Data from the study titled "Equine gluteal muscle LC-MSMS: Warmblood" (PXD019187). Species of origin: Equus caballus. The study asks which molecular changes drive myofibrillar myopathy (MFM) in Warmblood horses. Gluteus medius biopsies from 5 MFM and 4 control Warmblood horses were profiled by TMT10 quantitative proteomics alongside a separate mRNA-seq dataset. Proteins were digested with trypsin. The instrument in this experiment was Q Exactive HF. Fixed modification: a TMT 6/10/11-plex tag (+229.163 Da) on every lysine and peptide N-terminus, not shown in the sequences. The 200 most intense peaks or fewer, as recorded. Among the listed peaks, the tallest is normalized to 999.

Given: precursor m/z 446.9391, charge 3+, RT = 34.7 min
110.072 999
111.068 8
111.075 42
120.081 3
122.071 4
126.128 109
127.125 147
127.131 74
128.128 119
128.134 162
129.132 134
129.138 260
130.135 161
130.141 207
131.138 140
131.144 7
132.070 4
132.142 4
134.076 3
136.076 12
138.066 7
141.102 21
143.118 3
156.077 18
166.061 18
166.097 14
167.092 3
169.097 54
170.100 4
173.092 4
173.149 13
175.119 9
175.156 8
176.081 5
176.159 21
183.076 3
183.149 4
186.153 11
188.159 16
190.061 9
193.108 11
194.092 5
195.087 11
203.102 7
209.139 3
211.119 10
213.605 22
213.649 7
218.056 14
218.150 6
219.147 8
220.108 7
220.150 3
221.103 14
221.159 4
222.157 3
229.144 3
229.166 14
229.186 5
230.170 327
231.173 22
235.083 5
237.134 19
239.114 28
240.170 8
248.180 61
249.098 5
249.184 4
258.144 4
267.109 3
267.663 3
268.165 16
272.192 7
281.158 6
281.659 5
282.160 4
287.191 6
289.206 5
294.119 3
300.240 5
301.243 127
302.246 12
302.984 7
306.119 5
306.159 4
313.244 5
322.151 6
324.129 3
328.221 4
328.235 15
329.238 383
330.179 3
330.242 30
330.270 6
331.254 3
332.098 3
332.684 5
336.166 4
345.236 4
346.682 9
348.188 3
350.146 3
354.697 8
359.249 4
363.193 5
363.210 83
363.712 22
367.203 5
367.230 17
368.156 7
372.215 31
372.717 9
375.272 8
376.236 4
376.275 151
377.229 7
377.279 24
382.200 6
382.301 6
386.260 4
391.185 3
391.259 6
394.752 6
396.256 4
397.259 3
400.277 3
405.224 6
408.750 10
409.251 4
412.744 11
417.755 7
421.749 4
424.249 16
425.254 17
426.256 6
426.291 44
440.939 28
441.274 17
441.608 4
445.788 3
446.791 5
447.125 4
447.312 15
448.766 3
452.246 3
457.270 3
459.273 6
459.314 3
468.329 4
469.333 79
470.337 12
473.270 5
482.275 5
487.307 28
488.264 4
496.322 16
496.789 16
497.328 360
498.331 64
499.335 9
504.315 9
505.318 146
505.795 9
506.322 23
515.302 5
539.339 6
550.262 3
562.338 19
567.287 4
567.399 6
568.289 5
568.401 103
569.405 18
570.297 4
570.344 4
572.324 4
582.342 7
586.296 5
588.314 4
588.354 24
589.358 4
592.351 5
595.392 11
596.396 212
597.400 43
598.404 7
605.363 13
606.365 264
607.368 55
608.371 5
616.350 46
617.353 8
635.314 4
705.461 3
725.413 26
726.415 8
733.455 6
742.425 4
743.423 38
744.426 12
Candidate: VPAVHTEK
Est. probability: 0.99
Chemical formula: C55[13C]8H105N13[15N]2O16 | Monoisotopic mass: 1337.8073 Da | Error: -8.8 ppm | Bonds covered: 7 of 7 | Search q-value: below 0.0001 | Source protein: Titin (TTN, A0A5F5PKC5) | Protein positions: 9088-9095 | Precursor neutral mass: 1337.795 Da
Assignments:
110.072,immonium H
329.238,b1
497.328,b3
230.170,intact tag
606.365,y3
129.138,reporter
596.396,b4
130.141,reporter
128.134,reporter
130.135,reporter
376.275,y1
127.125,reporter
505.318,y2
131.138,reporter
129.132,reporter
301.243,a1
128.128,reporter
126.128,reporter
568.401,a4
363.210,y4-H2O++
469.333,a3
127.131,reporter
498.331,b3 M+1
607.368,y3 M+1
169.097,internal-PA
426.291,b2
597.400,b4 M+1
111.075,immonium H M+1
743.423,y4
372.215,y4++
330.242,b1 M+1
239.114,internal-HT
487.307,y2-H2O
440.939,parent-H2O+++
725.413,y4-H2O
588.354,y3-H2O
377.279,y1 M+1
506.322,y2 M+1
363.712,y4-H2O++ M+1
231.173,intact tag M+1
141.102,internal-PA-CO
237.134,internal-VH
569.405,a4 M+1
441.274,parent-H2O+++ M+1
367.230,b5++
496.789,y7-H2O++
268.165,internal-PAV
221.103,internal-HT-H2O
302.246,a1 M+1
744.426,y4 M+1
470.337,a3 M+1
412.744,y5-H2O++
408.750,b6-H2O++
211.119,internal-HT-CO
499.335,b3 M+2
505.795,y7++
372.717,y4++ M+1
726.415,y4-H2O M+1
131.144,reporter
417.755,b6++
598.404,b4 M+2
368.156,internal-HTE
733.455,b5
405.224,internal-PAVH
608.371,y3 M+2
482.275,b7++
473.270,b7-H2O++
170.100,internal-PA M+1
421.749,y5++
359.249,y1-NH3
409.251,b6-H2O++ M+1
132.142,reporter M+1
635.314,internal-PAVHTE
441.608,parent-H2O+++ M+2
589.358,y3-H2O M+1
457.270,y6++
705.461,a5
350.146,internal-HTE-H2O
209.139,internal-VH-CO